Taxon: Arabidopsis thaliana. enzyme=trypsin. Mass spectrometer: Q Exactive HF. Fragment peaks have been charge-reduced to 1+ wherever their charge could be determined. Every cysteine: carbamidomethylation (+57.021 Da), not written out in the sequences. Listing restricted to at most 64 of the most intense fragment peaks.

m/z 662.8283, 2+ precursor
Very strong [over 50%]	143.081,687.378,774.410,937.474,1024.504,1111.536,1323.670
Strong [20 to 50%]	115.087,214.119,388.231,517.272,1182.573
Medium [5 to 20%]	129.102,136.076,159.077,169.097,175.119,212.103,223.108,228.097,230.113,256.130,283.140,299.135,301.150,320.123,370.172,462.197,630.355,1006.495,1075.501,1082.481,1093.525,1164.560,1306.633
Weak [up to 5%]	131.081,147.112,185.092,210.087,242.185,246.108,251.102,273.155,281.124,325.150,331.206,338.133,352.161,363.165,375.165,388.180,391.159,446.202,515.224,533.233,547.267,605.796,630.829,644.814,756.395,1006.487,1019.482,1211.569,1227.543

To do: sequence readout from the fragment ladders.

The precursor at m/z 662.8283, charge 2+, has a neutral mass of 1323.642 Da.

y ladder, starting at 19.018 for water plus a proton, read from the C-terminus:
y1 175.119: +156.101 = R
y ion 331.206: +156.087 = a gap that fits R, or G + V (order open)
y ion 388.231: +57.025 = G
y ion 517.272: +129.041 = E
y ion 630.355: +113.083 = L/I
y ion 687.378: +57.023 = G
y ion 774.410: +87.032 = S
y ion 937.474: +163.064 = Y
y ion 1024.504: +87.030 = S
y ion 1111.536: +87.032 = S
y ion 1182.573: +71.037 = A
Intact peptide (MH+) less the final y ion: 142.08 = a gap consistent with A + A

Take a proton (1.007) as the start and read the b series from the N-terminus:
b2 143.081: +142.074 = a gap consistent with A + A
b3 214.119: +71.038 = A
b4 301.150: +87.031 = S
b5 388.180: +87.030 = S

That gives <142.074>ASSYSGLEG<156.087>R; these steps do not settle the rest. L is written for L/I.

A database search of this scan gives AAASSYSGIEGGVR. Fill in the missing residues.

AA weighs 142.074, for the gap of 142.074.
GV weighs 156.090, for the gap of 156.087.
Total: 1323.642 Da calculated, 1323.642 Da from the precursor.

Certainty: very high, 99%
Interpreted peaks:
115.087  a2
131.081  AS-CO internal
136.076  imm Y
143.081  b2
159.077  AS internal
175.119  y1
212.103  AAS-H2O internal
214.119  b3
223.108  SY-CO internal
228.097  ASS-H2O internal
230.113  AAS internal
246.108  ASS internal
251.102  SY internal
273.155  a4
283.140  b4-H2O
301.150  b4
320.123  SSY-H2O internal
331.206  y3
338.133  SSY internal
370.172  b5-H2O
388.180  b5
388.231  y4
517.272  y5
533.233  b6-H2O
547.267  y11-H2O 2+
630.355  y6
687.378  y7
756.395  y8-H2O
774.410  y8
937.474  y9
1006.495  y10-H2O
1024.504  y10
1093.525  y11-H2O
1111.536  y11
1164.560  y12-H2O
1182.573  y12